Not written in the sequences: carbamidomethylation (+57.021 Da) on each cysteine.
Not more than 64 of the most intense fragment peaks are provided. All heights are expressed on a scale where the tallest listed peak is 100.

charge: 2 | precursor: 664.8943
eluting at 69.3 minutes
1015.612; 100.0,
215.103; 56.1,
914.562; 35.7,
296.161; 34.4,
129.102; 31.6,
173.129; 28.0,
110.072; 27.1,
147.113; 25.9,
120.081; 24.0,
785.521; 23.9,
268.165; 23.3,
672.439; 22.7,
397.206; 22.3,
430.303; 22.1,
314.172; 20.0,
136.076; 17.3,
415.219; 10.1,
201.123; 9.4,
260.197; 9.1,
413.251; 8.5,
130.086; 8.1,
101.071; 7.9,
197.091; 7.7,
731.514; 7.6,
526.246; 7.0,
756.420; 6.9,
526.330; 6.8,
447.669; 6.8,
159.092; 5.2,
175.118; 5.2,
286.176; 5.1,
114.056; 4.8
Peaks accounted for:
  147.113 y1 +K
  260.197 y2 +L
  430.303 y4 +AV
  672.439 y5 +K(+114.04)
  785.521 y6 +L
  914.562 y7 +E
  1015.612 y8 +T
  114.056 b1 +(+42.01)-A
  215.103 b2 +T
  314.172 b3 +V
  415.219 b4 +T
  129.102 y1-H2O
  130.086 y1-NH3
  197.091 b2-H2O
  296.161 b3-H2O
  397.206 b4-H2O
  526.246 b5-H2O
  286.176 a3
  173.129 internal TV-CO
  201.123 internal TV
  413.251 internal K(+114.04)AV
Candidate: (+42.01)-ATVTELK(+114.04)AVLK (99%)
PTMs: acetylation on the N-terminus and a diglycine remnant of ubiquitin on K7 | Calculated monoisotopic mass: 1327.7711 Da | Mass error: +2.2 ppm | Explained intensity: 78% | Bond coverage: 9 of 10 | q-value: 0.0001 | Species: Mus musculus | Neutral mass: 1327.774 Da

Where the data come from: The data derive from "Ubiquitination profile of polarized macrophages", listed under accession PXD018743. Taxon: Mus musculus. Experimental condition: material: macrophages; treatment: interleukin-4; extract: K-ε-GG ubiquitin remnant peptide enrichment. Digestion enzyme: trypsin. Instrument: Q Exactive (fragmentation by HCD).